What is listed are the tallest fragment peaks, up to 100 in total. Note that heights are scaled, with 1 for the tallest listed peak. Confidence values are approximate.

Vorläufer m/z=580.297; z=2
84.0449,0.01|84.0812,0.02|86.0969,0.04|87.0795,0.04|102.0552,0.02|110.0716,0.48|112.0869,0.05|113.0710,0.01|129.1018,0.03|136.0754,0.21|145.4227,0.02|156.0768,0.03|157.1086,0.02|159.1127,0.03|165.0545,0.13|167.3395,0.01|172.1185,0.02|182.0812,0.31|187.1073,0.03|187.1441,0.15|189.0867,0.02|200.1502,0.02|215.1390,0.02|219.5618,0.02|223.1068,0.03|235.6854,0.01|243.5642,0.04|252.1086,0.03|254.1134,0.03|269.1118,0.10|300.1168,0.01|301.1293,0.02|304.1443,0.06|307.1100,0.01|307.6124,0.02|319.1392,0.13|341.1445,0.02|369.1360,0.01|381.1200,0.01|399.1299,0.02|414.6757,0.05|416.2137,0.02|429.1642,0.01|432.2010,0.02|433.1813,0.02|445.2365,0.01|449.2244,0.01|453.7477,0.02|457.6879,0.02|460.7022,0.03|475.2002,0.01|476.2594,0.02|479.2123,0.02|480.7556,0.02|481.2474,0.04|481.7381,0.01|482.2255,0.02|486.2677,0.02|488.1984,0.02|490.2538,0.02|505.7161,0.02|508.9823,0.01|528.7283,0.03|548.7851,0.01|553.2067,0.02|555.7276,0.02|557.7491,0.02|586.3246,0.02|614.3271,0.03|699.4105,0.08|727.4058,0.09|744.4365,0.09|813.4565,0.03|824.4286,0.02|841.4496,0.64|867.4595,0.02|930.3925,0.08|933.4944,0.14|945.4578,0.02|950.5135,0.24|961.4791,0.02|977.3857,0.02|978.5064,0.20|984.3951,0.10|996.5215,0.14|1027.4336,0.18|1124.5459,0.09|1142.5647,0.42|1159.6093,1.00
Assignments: 182.0812 y1; 319.1392 y2; 433.1813 y3; 945.4578 y7; 215.1390 b2; 486.2677 b4; 614.3271 b5; 727.4058 b6; 841.4496 b7; 978.5064 b8; 301.1293 y2-H2O; 824.4286 b7-NH3; 961.4791 b8-NH3; 480.7556 b8-H2O^2; 481.2474 b8-NH3^2; 187.1441 a2; 699.4105 a6; 813.4565 a7; 950.5135 a8; 84.0449 imm(Q-NH3); 86.0969 imm(L/I); 110.0716 imm(H); 112.0869 imm(R-NH3); 136.0754 imm(Y)
Suggested sequence: TLDRQLNHY [98%]
Mods: none; Share of listed intensity explained: 44%; Bonds covered: 6 of 8; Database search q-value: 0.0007; Protein: E3 SUMO-protein ligase NSE2 (NSMCE2, Q96MF7); Species: Homo sapiens; Stretches of unproven order: T1-L2, D3-R4

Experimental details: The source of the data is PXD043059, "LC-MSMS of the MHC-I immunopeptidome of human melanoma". organism=Homo sapiens. Recorded for this sample: extract: MHC class I immunoprecipitated peptides. Digestion enzyme: none used. Spectra from orbitrap.